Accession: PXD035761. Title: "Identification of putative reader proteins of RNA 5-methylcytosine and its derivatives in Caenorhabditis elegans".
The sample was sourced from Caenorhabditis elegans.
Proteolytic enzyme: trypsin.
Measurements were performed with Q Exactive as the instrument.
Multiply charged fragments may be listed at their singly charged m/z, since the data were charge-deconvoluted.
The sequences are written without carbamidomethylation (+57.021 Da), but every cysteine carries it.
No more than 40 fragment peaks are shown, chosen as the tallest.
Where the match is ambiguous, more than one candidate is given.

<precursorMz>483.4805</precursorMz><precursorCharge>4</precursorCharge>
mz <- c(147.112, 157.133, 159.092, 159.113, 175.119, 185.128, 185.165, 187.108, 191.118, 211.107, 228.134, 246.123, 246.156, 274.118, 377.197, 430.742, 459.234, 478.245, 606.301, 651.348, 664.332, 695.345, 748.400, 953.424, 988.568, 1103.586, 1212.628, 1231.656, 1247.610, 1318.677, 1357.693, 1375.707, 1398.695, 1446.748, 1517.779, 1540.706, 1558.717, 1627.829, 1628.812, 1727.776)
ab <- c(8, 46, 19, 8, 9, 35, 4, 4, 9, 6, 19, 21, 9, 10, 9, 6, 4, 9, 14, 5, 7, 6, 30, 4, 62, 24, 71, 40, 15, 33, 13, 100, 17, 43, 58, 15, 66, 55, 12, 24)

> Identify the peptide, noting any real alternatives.
VSWCADHRVVDGATMAR 99%

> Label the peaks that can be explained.
1212.628 → y(11)
1558.717 → y(14)
1727.776 → y(15)-17
159.092 → imm W
1398.695 → y(13)
1540.706 → y(14)-18
606.301 → y(6)
478.245 → y(4)
377.197 → y(3)
246.156 → y(2)
175.119 → y(1)
159.113 → a(2)
664.332 → y(12)^2
187.108 → b(2)

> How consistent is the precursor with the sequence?
The theoretical value, m/z 483.4807, yields a relative error of -0.5 ppm.